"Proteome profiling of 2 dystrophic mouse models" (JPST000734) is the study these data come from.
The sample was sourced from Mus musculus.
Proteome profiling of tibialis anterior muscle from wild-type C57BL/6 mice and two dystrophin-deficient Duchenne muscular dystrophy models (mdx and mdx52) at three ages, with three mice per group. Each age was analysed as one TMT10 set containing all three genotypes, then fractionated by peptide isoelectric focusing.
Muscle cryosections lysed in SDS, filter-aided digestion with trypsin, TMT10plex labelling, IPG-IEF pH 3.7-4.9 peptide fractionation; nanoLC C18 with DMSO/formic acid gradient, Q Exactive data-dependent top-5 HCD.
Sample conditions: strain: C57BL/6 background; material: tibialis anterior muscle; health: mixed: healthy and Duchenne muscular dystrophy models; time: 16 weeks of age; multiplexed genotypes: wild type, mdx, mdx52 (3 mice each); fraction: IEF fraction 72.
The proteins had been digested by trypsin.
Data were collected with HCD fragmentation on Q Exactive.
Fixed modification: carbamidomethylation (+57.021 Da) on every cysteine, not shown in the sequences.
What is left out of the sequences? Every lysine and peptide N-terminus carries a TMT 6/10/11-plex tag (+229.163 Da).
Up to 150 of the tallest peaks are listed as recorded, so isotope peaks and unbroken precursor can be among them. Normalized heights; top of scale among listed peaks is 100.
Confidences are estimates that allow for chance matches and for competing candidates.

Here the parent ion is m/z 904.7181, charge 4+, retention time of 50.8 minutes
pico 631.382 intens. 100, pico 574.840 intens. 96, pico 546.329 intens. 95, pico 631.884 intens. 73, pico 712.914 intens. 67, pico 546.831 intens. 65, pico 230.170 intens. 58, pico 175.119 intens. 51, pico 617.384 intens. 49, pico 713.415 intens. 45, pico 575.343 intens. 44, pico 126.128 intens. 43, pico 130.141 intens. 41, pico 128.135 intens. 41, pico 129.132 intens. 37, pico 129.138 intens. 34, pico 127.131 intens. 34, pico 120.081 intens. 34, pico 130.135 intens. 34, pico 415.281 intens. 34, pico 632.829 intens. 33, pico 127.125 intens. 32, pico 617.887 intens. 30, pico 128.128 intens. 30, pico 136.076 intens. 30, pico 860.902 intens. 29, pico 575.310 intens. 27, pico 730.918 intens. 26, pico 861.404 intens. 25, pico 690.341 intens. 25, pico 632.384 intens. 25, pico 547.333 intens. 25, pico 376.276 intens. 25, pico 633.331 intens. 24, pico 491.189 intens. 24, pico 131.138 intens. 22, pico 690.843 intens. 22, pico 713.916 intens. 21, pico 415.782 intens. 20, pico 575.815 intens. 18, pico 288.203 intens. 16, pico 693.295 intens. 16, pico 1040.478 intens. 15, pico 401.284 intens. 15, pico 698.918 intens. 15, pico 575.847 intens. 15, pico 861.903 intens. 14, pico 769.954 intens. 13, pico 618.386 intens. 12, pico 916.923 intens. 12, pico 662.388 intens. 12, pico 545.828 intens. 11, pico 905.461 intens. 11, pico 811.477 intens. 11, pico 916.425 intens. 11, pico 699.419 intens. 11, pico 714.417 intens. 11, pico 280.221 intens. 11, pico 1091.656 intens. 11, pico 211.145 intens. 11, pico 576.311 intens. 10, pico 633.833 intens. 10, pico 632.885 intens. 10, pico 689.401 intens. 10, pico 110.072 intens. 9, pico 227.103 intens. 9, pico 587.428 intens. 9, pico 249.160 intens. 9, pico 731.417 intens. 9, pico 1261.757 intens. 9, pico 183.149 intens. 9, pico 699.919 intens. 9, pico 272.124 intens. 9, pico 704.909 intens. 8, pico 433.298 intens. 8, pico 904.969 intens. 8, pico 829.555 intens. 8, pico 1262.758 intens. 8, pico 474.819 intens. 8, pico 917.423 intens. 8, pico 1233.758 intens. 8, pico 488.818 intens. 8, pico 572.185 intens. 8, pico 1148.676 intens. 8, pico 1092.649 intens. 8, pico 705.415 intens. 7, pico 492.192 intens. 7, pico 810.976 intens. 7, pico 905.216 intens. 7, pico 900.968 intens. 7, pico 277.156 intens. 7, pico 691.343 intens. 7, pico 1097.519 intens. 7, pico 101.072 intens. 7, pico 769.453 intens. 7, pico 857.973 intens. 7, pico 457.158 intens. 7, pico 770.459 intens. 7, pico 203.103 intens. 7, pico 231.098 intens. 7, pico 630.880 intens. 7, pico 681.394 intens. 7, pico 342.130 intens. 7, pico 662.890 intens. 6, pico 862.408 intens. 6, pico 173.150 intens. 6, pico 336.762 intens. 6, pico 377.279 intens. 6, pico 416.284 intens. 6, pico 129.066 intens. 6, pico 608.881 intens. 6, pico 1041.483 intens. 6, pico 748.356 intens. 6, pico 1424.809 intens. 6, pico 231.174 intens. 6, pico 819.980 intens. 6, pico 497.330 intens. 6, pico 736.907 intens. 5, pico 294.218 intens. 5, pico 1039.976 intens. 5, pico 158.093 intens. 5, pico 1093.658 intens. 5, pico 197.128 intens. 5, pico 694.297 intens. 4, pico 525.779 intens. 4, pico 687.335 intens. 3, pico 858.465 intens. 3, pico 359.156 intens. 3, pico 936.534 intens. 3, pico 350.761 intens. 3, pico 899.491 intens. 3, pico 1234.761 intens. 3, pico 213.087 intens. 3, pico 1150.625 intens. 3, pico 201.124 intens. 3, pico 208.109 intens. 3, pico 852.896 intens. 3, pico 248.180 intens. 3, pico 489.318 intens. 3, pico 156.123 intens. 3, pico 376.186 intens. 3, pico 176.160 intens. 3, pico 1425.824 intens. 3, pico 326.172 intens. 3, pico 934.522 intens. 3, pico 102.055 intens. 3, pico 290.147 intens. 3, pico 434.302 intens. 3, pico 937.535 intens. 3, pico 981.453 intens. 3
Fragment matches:
y1 175.12
y2 290.15
y5 693.30
y6 2+ 525.78
y7 2+ 575.31
y8 2+ 632.83
y9 2+ 690.34
y12 2+ 860.90
y15 2+ 1039.98
b1 587.43
b1 2+ 294.22
b2 2+ 350.76
b3 829.56
b3 2+ 415.28
b4 2+ 488.82
b5 1091.66
b5 2+ 546.33
b6 1148.68
b6 2+ 574.84
b7 1261.76
b7 2+ 631.38
b8 1424.81
b8 2+ 712.91
b9 2+ 769.45
b10 2+ 819.98
y1-NH3 158.09
y3-NH3 491.19
y13-NH3 2+ 916.43
b10-H2O 2+ 810.98
a7 1233.76
internal-TE-CO 203.10
internal-TE-H2O 213.09
internal-PE 227.10
internal-TE 231.10
internal-LY-CO 249.16
internal-LY 277.16
internal-PED 342.13
internal-TEQ 359.16
internal-PEDD 457.16
internal-PEDDD 572.19
imm Q 101.07
imm E 102.06
imm F 120.08
imm Y 136.08
intact tag 230.17
reporter ion 126.13
reporter ion 127.13
reporter ion 127.13
reporter ion 128.13
reporter ion 128.14
reporter ion 129.13
reporter ion 129.14
reporter ion 130.14
reporter ion 130.14
reporter ion 131.14
intact tag iso1 231.17
b3 2+ iso1 415.78
b3 2+ iso2 416.28
b4 2+ iso1 489.32
y3-NH3 iso1 492.19
b5 2+ iso1 546.83
b5 2+ iso2 547.33
b6 2+ iso1 575.34
y7 2+ iso1 575.82
b6 2+ iso2 575.85
y7 2+ iso2 576.31
b7 2+ iso1 631.88
b7 2+ iso2 632.38
b7 2+ iso3 632.89
y8 2+ iso1 633.33
y8 2+ iso2 633.83
y9 2+ iso1 690.84
y9 2+ iso2 691.34
y5 iso1 694.30
b8 2+ iso1 713.42
b8 2+ iso2 713.92
b8 2+ iso3 714.42
b10-H2O 2+ iso1 811.48
y12 2+ iso1 861.40
y12 2+ iso2 861.90
y12 2+ iso3 862.41
y13-NH3 2+ iso1 916.92
y13-NH3 2+ iso2 917.42
b5 iso1 1092.65
b5 iso2 1093.66
a7 iso1 1234.76
b7 iso1 1262.76
b8 iso1 1425.82
ID: KLEFDGLYITEQPEDDDVKGQW[+31.9898]DR (prob. 90%)
Modifications: dioxidation on W22
Elemental formula: C152[13C]12H250N35[15N]3O53
Monoisotopic mass: 3614.8349 Da
Precursor error: +2.3 ppm
Intensity explained: 77%
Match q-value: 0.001
Protein match: Ryanodine receptor 1 (Ryr1, E9PZQ0)
Protein positions: 4678-4701
Taxon: Mus musculus
Neutral mass: 3614.843 Da
Residues the ladder does not order: E11-Q12, P13-D15, G20-W22